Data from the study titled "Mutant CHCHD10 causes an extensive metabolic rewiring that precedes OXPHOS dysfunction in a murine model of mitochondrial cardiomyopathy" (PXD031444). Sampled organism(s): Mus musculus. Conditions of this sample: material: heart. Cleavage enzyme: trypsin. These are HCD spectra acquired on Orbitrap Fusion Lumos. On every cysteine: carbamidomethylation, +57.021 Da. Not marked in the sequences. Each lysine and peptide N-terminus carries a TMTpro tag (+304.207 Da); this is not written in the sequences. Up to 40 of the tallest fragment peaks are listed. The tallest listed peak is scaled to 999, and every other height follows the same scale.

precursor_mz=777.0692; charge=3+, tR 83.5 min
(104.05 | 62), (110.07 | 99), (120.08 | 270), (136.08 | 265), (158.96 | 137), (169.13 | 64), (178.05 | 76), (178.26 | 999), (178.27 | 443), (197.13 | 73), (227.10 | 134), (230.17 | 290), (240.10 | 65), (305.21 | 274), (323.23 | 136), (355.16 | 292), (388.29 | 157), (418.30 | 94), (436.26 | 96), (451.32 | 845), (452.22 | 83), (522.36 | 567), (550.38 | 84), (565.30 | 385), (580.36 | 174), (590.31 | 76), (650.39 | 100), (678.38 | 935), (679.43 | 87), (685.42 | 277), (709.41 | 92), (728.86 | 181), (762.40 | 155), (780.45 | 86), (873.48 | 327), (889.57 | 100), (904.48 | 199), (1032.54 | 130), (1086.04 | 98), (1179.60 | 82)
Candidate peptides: {"MELPEQFNYGMYAK": "99%"}
Modified residues: only the fixed ones
Formula: C94[13C]14H163N19[15N]4O29S2
Bonds covered: 10 of 13
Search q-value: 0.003
Source protein: Complement component C8 alpha chain (C8a, Q8K182)
Location: 319-332
Taxon: Mus musculus
Observed mass: 2328.186 Da
Cleavage: one end was not made by the enzyme
Order not shown by the fragments: P4-E5, N8-Y9, G10-M11
Peak assignments:
Imm-M	104.05
Imm-F	120.08
Imm-Y	136.08
PE internal	227.10
intact tag	305.21
PEQ internal	355.16
b1	436.26
y1	451.32
y2	522.36
b2	565.30
a3	650.39
b3	678.38
y3	685.42
y5	873.48
b5	904.48
b6	1032.54
b7	1179.60